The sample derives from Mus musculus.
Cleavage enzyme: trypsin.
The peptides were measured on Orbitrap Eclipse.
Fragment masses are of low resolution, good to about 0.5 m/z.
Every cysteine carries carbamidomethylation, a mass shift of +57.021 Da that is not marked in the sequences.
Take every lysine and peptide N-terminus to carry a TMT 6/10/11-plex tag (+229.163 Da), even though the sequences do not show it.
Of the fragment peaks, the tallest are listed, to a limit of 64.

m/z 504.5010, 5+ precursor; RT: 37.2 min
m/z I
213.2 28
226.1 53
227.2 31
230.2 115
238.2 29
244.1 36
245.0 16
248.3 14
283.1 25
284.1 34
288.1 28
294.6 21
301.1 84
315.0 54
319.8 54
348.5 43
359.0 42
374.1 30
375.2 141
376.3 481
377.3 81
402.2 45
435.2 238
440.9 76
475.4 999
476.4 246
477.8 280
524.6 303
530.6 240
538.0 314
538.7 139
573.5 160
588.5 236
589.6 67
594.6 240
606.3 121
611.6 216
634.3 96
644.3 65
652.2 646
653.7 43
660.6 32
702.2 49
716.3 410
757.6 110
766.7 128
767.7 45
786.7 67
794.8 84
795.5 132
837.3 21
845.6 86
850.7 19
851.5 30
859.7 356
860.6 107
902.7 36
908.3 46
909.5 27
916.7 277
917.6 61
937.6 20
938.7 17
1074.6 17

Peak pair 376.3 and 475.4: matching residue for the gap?
Observed 99.1, residue mass 99.1, matched to valine (V).

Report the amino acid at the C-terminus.
K, that is, lysine.

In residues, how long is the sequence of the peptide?
18 residues in total.

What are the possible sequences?
LERPVIHIDQTGENVIVK [99%]

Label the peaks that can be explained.
  475.4 y2+
  652.2 b9++
  376.3 y1+
  716.3 b10++
  859.7 b13++
  538.0 b7++
  477.8 b10+++
  916.7 b14++
  476.4 y2+ isotope
  530.6 b12+++
  594.6 b8++
  435.2 b9+++
  588.5 y3+
  611.6 b14+++
  573.5 b13+++
  766.7 b11++
  757.6 b11-H2O++
  794.8 b12++
  377.3 y1+ isotope
  589.6 y3+ isotope
  238.2 y2++
  937.6 b6+
  1074.6 b7+

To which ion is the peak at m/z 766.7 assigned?
You are looking at b11++ at m/z 766.7, which corresponds to the first 11 residues (LERPVIHIDQT), charge 2+.

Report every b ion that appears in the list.
b6, b7, b8, b9, b10, b11, b12, b13 and b14.